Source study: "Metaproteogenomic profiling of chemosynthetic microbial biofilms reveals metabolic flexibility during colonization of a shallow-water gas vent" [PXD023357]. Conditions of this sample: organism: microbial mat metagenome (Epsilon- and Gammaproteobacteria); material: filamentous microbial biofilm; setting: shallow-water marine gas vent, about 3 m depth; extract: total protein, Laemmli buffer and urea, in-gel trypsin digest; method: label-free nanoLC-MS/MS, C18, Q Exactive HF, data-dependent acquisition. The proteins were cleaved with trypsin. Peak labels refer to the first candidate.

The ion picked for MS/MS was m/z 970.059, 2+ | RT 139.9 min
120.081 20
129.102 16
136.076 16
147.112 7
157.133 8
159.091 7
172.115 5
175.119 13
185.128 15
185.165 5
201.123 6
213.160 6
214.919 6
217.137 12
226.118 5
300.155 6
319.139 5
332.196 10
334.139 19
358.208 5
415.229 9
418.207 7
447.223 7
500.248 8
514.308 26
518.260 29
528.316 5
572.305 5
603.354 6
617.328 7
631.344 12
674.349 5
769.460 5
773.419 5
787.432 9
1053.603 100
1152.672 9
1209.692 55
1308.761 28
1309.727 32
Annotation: y1 = 175.119, y4 = 514.308, y9 = 1053.603, y10 = 1152.672, y11 = 1209.692, y12 = 1308.761, b2 = 185.128, b3 = 332.196, b5 = 518.260, b6 = 631.344, b8 = 787.432, b5-H2O = 500.248, a2 = 157.133, int. IV-CO = 185.165, int. IV = 213.160, int. ADI = 300.155, int. FAD = 334.139, int. IFAD = 447.223, imm F = 120.081
Likeliest peptide: AIFADIVGVPTELVPNKR
P(correct): 0.99
Modifications: none | Calculated mass: 1938.0938 Da | Backbone bonds with an ion: 9 of 17 | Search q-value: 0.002 | Observed mass: 1938.103 Da